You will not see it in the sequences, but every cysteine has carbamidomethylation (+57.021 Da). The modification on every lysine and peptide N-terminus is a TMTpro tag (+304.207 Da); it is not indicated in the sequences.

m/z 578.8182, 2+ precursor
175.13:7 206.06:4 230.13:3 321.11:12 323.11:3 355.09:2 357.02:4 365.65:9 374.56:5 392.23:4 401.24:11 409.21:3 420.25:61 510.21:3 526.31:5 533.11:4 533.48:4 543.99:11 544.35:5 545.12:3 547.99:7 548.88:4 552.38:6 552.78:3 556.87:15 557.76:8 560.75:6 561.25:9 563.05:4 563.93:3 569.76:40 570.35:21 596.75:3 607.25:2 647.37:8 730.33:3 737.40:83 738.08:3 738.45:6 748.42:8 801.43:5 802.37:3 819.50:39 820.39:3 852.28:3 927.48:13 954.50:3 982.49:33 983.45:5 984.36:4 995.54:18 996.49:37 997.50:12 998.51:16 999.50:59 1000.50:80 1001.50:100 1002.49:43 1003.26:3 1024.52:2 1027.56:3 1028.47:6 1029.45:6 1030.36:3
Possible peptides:
#1 DINTAYR (confidence 99%)
PTMs: only the fixed ones
Elemental formula: C44[13C]7H82N12[15N]2O16
Calculated mass: 1155.6209 Da
Mass error: +0.8 ppm
From protein: Aldehyde dehydrogenase (KY5_0560, A0A291Q245)
Protein positions: 439-445
Taxon: Streptomyces formicae
Neutral mass: 1155.622 Da
Residues the ladder does not order: I2-N3
Ions assigned:
175.13 7 y1
206.06 4 n/a
230.13 3 n/a
321.11 12 y2-NH3
323.11 3 n/a
355.09 2 n/a
357.02 4 n/a
365.65 9 n/a
374.56 5 n/a
392.23 4 n/a
401.24 11 n/a
409.21 3 y3
420.25 61 b1
510.21 3 y4
526.31 5 n/a
533.11 4 n/a
533.48 4 n/a
543.99 11 n/a
544.35 5 n/a
545.12 3 n/a
547.99 7 n/a
548.88 4 n/a
552.38 6 n/a
552.78 3 n/a
556.87 15 n/a
557.76 8 n/a
560.75 6 n/a
561.25 9 n/a
563.05 4 n/a
563.93 3 n/a
569.76 40 parent-H2O++
570.35 21 n/a
596.75 3 n/a
607.25 2 y5-NH3
647.37 8 b3
730.33 3 b4-H2O
737.40 83 y6
738.08 3 n/a
738.45 6 n/a
748.42 8 b4
801.43 5 b5-H2O
802.37 3 n/a
819.50 39 b5
820.39 3 b5 M+1
852.28 3 n/a
927.48 13 n/a
954.50 3 a6
982.49 33 b6
983.45 5 b6 M+1
984.36 4 n/a
995.54 18 n/a
996.49 37 n/a
997.50 12 n/a
998.51 16 n/a
999.50 59 n/a
1000.50 80 n/a
1001.50 100 n/a
1002.49 43 n/a
1003.26 3 n/a
1024.52 2 n/a
1027.56 3 n/a
1028.47 6 n/a
1029.45 6 n/a
1030.36 3 n/a

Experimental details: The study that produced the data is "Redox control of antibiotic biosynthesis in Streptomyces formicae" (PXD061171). Taxon: Streptomyces formicae. The study examines how the formicamycin biosynthetic gene cluster in Streptomyces formicae is regulated by its pathway-specific regulators, including the redox-sensitive MarR-family repressor ForJ. Whole-cell proteomics compared wild type with a forJ deletion mutant grown on solid medium, using TMT16plex multiplexing with high-pH reversed-phase fractionation. The sample: material: whole-cell biomass; medium: SFM agar; time: 5 days growth. The digestion used trypsin. Spectra were recorded on Orbitrap Eclipse using CID fragmentation. Low-resolution MS/MS; allow 0.5 m/z on fragment masses.